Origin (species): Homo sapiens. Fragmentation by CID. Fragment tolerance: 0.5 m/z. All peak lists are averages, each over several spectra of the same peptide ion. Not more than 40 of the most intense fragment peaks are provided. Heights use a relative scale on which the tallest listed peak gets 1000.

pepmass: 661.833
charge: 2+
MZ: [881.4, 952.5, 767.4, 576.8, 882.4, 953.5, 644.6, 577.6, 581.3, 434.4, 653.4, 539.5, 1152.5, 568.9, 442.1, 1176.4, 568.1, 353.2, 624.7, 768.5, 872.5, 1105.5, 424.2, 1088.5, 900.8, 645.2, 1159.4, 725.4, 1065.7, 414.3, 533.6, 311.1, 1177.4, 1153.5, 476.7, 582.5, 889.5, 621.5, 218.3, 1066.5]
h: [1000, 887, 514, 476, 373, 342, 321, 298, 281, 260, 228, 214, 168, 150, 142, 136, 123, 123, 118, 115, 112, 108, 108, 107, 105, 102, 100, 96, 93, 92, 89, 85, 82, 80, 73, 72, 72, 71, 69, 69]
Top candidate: GISLANWM(+15.99)CLAK
P(correct): 99%
Mods: oxidation on M8
Molecular formula: C58H95N15O16S2
Theoretical neutral mass: 1321.6523 Da
Backbone bonds with an ion: 9 of 11
Order not fixed by the main ion series: G1-I2, C9-L10
Labelled peaks: 218.3: y2, 353.2: b4-18, 414.3: a5, 424.2: b5-18, 434.4: y4, 442.1: b5, 476.7: y8(2+), 533.6: y9(2+), 576.8: y10(2+), 581.3: y5, 725.4: b7-17, 767.4: y6, 768.5: y6 isotope, 872.5: b8-17, 881.4: y7, 882.4: y7 isotope, 889.5: b8, 952.5: y8, 953.5: y8 isotope, 1065.7: y9, 1066.5: y9 isotope, 1088.5: b10-17, 1105.5: b10, 1152.5: y10, 1153.5: y10 isotope, 1159.4: b11-17, 1176.4: b11, 1177.4: b11 isotope